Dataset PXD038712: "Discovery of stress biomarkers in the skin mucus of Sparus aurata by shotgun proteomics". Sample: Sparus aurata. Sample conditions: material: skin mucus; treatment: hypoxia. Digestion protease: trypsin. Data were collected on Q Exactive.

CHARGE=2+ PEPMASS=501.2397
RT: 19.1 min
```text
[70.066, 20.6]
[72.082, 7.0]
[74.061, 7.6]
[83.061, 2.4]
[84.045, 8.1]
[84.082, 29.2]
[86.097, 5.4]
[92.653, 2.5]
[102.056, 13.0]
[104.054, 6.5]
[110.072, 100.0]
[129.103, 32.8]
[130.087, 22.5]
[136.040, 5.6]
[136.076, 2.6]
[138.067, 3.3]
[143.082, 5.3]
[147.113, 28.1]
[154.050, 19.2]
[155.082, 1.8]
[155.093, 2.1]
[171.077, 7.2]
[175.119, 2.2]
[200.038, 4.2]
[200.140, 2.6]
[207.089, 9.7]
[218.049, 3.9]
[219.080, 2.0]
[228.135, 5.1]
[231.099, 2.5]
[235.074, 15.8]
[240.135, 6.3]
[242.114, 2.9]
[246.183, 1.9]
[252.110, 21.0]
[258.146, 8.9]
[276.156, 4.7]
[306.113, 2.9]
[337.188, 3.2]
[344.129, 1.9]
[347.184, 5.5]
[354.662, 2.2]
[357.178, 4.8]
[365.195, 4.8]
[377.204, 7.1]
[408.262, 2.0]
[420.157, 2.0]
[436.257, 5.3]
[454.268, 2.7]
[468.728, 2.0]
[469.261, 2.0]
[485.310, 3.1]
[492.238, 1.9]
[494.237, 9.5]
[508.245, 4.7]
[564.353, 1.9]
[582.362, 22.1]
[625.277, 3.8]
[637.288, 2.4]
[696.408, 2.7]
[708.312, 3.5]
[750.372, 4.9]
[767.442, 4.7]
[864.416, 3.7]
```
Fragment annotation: 110.07 = imm(H); 129.10 = y1-18; 84.08 = imm(K-17); 147.11 = y1; 130.09 = y1-17; 252.11 = b2; 102.06 = imm(E); 494.24 = b4; 258.15 = y2-18; 84.05 = imm(E-18); 74.06 = imm(T); 377.20 = y3; 104.05 = imm(M); 347.18 = b3-18; 86.10 = imm(L/I); 228.14 = internal NL; 750.37 = y6; 365.20 = b3; 357.18 = internal NLE; 276.16 = y2; 508.25 = y4; 625.28 = b5; 864.42 = y7; 708.31 = b6-18; 200.14 = internal NL-28; 231.10 = internal TE; 637.29 = y5; 354.66 = b6-18(2+); 492.24 = precursor-18(2+)
Shortlist: {"HNLEMTEK": "confident, 99%"}
Mods: none; Elemental formula: C41H68N12O15S; Theoretical neutral mass: 1000.4648 Da; Intensity explained: 66%; Cleavages seen: 7 of 7; From protein: Cofilin-1-like (LOC115596464, A0A671YQQ7); Position in protein: 128-135; Residues the ladder does not order: none